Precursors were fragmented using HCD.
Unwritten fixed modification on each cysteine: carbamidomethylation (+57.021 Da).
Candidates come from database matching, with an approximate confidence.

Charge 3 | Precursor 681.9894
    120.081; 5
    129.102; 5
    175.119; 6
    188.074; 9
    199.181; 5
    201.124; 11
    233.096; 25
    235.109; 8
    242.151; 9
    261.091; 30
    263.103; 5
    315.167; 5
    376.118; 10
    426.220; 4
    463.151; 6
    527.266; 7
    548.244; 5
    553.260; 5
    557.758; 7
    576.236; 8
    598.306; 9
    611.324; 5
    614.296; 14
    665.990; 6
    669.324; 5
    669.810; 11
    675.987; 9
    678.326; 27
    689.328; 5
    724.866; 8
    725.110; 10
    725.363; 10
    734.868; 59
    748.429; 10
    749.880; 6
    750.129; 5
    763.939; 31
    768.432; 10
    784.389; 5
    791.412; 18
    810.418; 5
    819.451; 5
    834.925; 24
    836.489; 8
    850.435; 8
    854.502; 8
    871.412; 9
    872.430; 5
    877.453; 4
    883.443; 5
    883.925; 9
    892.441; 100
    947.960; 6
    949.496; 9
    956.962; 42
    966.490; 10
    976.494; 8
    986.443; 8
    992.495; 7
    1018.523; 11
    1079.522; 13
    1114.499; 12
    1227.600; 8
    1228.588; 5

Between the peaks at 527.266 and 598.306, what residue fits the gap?
Here the gap is 71.040, a match for alanine (A) with its residue mass of 71.037.

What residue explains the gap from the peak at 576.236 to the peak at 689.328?
Observed difference: 113.092. Matching residue: leucine or isoleucine (L/I). Residue mass: 113.084.

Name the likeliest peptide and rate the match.
MEDSLLQIQDSWATHNR (confidence 99%)

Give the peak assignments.
175.119 (y1); 426.220 (y3); 527.266 (y4); 598.306 (y5); 784.389 (y6); 871.412 (y7); 986.443 (y8); 1114.499 (y9); 557.758 (y9(2+)); 1227.600 (y10); 614.296 (y10(2+)); 678.326 (y11(2+)); 734.868 (y12(2+)); 791.412 (y13(2+)); 834.925 (y14(2+)); 892.441 (y15(2+)); 956.962 (y16(2+)); 261.091 (b2); 376.118 (b3); 463.151 (b4); 576.236 (b5); 689.328 (b6); 669.324 (y11-H2O(2+)); 669.810 (y11-NH3(2+)); 883.443 (y15-H2O(2+)); 883.925 (y15-NH3(2+)); 947.960 (y16-H2O(2+)); 233.096 (a2); 675.987 (parent-H2O(3+)); 201.124 (int SL); 242.151 (int LQ)